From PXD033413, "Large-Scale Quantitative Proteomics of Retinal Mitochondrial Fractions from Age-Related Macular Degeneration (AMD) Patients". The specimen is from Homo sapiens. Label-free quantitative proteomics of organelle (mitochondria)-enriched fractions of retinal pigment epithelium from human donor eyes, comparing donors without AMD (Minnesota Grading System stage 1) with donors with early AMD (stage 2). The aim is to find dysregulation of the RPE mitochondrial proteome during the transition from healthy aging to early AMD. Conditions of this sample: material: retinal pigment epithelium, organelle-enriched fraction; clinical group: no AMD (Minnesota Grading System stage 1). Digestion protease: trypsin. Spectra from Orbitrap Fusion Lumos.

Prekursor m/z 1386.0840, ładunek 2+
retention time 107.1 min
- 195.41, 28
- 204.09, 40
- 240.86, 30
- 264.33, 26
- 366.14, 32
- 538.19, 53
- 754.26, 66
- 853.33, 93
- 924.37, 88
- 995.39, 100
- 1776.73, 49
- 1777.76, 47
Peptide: C(pyrocam)WAHSEVAAPC(cam)ALENEDIC(cam)QWNK - unlikely
Precursor neutral mass: 2770.153 Da
Peak identities: 995.39 -> b9 | 853.33 -> b7 | 924.37 -> b8 | 754.26 -> b6 | 538.19 -> b4